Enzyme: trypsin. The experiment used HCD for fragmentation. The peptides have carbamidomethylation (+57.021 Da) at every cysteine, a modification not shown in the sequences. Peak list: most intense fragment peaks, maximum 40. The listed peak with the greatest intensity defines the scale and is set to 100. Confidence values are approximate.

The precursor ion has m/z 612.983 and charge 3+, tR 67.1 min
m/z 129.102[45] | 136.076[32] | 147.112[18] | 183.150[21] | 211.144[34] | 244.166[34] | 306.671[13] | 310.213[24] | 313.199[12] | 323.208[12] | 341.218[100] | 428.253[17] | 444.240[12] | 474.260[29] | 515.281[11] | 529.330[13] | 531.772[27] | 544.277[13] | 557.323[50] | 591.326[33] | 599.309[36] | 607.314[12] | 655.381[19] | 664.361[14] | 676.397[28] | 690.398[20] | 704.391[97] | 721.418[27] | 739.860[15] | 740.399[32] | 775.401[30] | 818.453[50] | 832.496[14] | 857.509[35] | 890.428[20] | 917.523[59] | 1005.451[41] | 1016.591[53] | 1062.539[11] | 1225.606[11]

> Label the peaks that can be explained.
129.102 [a1] | 136.076 [immonium Y] | 147.112 [y1] | 244.166 [y2] | 306.671 [y6^2+] | 313.199 [b2] | 323.208 [y3-18] | 341.218 [y3] | 428.253 [y4] | 444.240 [b3] | 474.260 [b7^2+] | 515.281 [y5] | 529.330 [a4] | 531.772 [b8^2+] | 557.323 [b4] | 607.314 [precursor-17^3+] | 676.397 [a5] | 704.391 [b5] | 739.860 [b12-18^2+] | 775.401 [y7] | 832.496 [b6] | 890.428 [y8] | 1005.451 [y9] | 1062.539 [b8] | 1225.606 [b9]

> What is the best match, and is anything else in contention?
(carb)-LRMLFKDDYPSSPPK (prob. 0.99)

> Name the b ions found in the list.
b2, b3, b4, b5, b6, b7, b8 and b9.

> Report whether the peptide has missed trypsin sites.
2 altogether: after R2 and K6.

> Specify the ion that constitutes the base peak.
The peak at m/z 341.218 is the ion y3, which here means the last 3 residues (PPK), charge 1+.